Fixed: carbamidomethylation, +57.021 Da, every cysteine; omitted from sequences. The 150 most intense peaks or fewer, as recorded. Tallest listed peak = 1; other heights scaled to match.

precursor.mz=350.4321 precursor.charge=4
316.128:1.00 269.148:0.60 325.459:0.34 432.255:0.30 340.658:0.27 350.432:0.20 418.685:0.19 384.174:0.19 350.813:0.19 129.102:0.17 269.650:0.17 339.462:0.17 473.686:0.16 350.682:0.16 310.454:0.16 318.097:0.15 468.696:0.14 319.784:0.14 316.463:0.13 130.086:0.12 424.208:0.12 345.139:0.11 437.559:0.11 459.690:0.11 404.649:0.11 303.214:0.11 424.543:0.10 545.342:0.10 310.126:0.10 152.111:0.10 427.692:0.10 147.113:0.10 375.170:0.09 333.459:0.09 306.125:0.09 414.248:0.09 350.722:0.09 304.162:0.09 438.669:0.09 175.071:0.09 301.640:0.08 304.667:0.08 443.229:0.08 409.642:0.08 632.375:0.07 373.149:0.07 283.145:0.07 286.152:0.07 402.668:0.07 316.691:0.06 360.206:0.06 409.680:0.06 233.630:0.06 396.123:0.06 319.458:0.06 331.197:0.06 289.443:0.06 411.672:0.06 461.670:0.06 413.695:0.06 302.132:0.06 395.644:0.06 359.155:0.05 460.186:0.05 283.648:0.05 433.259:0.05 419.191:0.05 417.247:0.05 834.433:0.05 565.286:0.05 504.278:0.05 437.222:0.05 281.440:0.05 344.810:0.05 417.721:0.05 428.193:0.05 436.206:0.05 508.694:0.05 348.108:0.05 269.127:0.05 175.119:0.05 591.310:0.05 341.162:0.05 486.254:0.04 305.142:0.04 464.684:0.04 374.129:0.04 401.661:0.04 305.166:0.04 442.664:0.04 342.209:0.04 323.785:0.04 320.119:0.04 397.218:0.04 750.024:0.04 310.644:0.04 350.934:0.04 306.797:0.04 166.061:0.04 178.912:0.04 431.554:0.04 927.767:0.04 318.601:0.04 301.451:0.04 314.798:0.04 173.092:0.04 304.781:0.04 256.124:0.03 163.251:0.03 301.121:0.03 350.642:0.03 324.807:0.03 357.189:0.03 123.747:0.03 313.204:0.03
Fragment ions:
147.113: y1+
303.214: y2+
152.111: y2++
432.255: y3+
545.342: y4+
632.375: y5+
316.691: y5++
360.206: y6++
834.433: y7+
417.721: y7++
486.254: y8++
443.229: y11+++
357.189: b3+
565.286: b5+
283.145: b5++
340.658: b6++
384.174: b7++
427.692: b8++
129.102: y1-H2O+
130.086: y1-NH3+
414.248: y3-H2O+
591.310: y10-NH3++
375.170: b7-H2O++
418.685: b8-H2O++
173.092: a2+
350.432: parent++++
283.648: b5++ 13C
341.162: b6++ 13C
350.682: parent++++ 13C
350.934: parent++++ 13C2
419.191: b8-H2O++ 13C
428.193: b8++ 13C
433.259: y3+ 13C
ID: AERAHDSSIERK
P(correct): 99%
Mods: none | Formula: C56H95N21O21 | Calculated mass: 1397.7011 Da | Precursor error: -1.3 ppm | Matched intensity: 30% | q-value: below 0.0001 | Source protein: Vacuolar protein sorting-associated protein 72 homolog (LOC113496967, A0A7E5VV77) | Protein's organism: Trichoplusia ni

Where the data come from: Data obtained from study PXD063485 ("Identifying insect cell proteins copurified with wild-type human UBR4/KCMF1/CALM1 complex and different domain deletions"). The biological source of the sample is Trichoplusia ni. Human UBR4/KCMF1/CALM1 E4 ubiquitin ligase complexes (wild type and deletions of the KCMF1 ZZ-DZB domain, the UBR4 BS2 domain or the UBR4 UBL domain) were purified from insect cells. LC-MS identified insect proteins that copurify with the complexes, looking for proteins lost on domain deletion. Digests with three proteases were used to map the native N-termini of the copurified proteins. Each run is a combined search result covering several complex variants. The sample: strain: High Five cells; material: purified recombinant human UBR4/KCMF1/CALM1 complex with copurified insect proteins; extract: HisTrap affinity and size-exclusion purification. The sample was digested using trypsin. The instrument was Orbitrap Exploris 480, and the fragmentation method was HCD.